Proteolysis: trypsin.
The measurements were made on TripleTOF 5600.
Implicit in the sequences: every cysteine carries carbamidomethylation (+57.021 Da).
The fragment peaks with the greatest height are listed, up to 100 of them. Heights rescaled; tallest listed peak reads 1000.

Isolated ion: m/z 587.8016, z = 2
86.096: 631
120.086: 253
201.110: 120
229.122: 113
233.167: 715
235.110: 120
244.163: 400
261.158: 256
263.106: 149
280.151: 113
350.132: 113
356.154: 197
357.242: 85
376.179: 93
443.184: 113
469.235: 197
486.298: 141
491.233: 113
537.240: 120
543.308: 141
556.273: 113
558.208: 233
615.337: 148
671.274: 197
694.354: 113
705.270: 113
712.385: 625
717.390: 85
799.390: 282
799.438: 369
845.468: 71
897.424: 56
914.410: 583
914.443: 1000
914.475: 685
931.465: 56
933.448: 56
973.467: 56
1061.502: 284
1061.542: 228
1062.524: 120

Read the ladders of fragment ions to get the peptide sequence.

Given a precursor m/z of 587.8016 and a charge of 2+, the neutral mass equals 1173.589 Da.

y-ion series, C-terminus onward, starting at 19.018 (water plus a proton):
y2 244.163: +225.145 = a gap that fits K + P (order open)
y4 486.298: +242.135 = a gap that fits E + L/I, or K + N (order open)
y5 615.337: +129.039 = E
y6 712.385: +97.048 = P
y8 914.443: +202.058 = a gap that fits A + M, or D + S (order open)
y9 1061.502: +147.059 = F
Final y -> MH+: 113.09 = L/I

b series from the N-terminal end, starting value H+ (1.007):
b2 261.158: +260.151 = a gap that fits F + L/I (order open)
b3 376.179: +115.021 = D

Joining the ladders at b 376.179 and y 712.385: 87.04 = S

Result: LFDSPE[242.135][225.145], incomplete where a mass is shown. Any L could be I.

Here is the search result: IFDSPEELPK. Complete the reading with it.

242.135 = EL (calculated 242.127)
225.145 = PK (calculated 225.148)
The peptide's calculated mass is 1173.592 Da.

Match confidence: firm
Ions assigned: 244.163 is y2; 486.298 is y4; 615.337 is y5; 712.385 is y6; 914.443 is y8; 1061.502 is y9; 261.158 is b2; 376.179 is b3; 897.424 is y8-NH3; 233.167 is a2; 350.132 is int. FDS; 86.096 is imm. L/I